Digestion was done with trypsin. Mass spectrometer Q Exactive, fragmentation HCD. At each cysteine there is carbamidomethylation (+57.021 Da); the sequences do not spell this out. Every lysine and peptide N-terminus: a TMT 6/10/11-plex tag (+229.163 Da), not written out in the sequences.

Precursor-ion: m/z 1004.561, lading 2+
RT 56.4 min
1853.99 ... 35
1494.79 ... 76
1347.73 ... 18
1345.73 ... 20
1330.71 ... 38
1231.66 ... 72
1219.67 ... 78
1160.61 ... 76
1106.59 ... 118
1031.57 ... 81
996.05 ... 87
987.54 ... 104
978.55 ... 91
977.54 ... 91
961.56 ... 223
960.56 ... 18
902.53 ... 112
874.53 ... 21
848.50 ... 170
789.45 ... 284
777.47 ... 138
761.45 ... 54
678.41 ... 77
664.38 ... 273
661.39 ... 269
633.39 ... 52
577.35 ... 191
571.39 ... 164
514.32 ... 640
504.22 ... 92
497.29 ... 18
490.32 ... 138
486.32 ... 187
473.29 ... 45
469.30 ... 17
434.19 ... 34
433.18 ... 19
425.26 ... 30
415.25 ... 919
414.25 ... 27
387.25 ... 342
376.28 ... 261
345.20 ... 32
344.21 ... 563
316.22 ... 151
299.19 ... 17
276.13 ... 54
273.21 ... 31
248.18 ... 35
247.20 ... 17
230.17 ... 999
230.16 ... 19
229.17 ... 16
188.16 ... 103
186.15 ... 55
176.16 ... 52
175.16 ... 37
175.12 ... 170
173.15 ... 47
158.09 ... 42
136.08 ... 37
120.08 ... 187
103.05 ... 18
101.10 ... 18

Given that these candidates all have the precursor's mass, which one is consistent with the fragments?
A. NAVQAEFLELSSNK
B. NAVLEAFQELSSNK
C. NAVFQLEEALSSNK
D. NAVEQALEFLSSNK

The peptide is NAVFQLEEALSSNK (C). Matched ions (b and y): 10 for A, 10 for B, 20 for C and 10 for D.

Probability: 99%
Peaks accounted for: imm. F (120.08) | whole tag (230.17) | internal FQ (276.13) | a1 (316.22) | b1 (344.21) | y1 (376.28) | a2 (387.25) | b2 (415.25) | y2-NH3 (473.29) | a3 (486.32) | y2 (490.32) | b3-NH3 (497.29) | b3 (514.32) | y3 (577.35) | a4 (633.39) | b4 (661.39) | y4 (664.38) | a5 (761.45) | y5 (777.47) | b5 (789.45) | y6 (848.50) | a6 (874.53) | b6 (902.53) | y7 (977.54) | y7 M+1 (978.55) | parent-NH3^2 (996.05) | b7 (1031.57) | y8 (1106.59) | b8 (1160.61) | y9 (1219.67) | b9 (1231.66) | y10-NH3 (1330.71) | y10 (1347.73) | y11 (1494.79)